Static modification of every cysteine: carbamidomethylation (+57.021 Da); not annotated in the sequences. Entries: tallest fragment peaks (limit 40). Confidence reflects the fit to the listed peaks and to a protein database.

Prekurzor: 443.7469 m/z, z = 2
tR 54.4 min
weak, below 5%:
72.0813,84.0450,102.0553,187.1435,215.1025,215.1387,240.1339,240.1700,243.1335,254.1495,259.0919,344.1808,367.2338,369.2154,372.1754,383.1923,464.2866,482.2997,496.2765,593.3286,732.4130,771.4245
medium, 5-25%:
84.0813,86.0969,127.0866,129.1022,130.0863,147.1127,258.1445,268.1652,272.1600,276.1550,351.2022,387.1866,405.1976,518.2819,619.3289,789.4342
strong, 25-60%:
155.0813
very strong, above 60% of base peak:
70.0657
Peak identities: 147.1127 = y1+ +K, 276.1550 = y2+ +E, 405.1976 = y3+ +E, 518.2819 = y4+ +I, 619.3289 = y5+ +T, 732.4130 = y6+ +L, 789.4342 = y7+ +G, 155.0813 = b2+ +PG, 268.1652 = b3+ +L, 369.2154 = b4+ +T, 482.2997 = b5+ +I, 129.1022 = y1-H2O+, 130.0863 = y1-NH3+, 258.1445 = y2-H2O+, 387.1866 = y3-H2O+, 771.4245 = y7-H2O+, 351.2022 = b4-H2O+, 464.2866 = b5-H2O+, 593.3286 = b6-H2O+, 127.0866 = a2+, 240.1700 = a3+, 187.1435 = internal LT-CO, 215.1387 = internal LT, 243.1335 = internal IE, 254.1495 = internal GLT-H2O, 259.0919 = internal EE, 272.1600 = internal GLT, 344.1808 = internal TIE, 372.1754 = internal IEE, 70.0657 = imm. P, 84.0450 = imm. E-H2O, 84.0813 = imm. K-NH3, 86.0969 = imm. L/I, 102.0553 = imm. E
Peptide candidates:
- PGLTIEEK, 0.99
Modifications: none; Monoisotopic mass: 885.4807 Da; Intensity explained: 96%; Backbone bonds with an ion: 7 of 7; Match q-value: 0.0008; Protein: Peptide ABC transporter substrate-binding protein (IGS65_006550, A0AAX1K1D8); Protein positions: 418-425; Species: Streptococcus mutans; Specificity: one end was not made by the enzyme

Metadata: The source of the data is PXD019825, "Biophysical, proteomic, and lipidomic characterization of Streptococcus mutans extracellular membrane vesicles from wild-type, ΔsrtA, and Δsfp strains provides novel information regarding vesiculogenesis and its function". organism=Streptococcus mutans serotype C. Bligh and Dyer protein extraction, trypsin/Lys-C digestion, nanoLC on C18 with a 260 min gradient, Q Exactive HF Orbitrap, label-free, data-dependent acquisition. Recorded for this sample: material: cytoplasmic membrane; medium: Terleckyj defined medium; genotype: wild type. Proteins were cut into peptides with trypsin. Recorded on Q Exactive HF.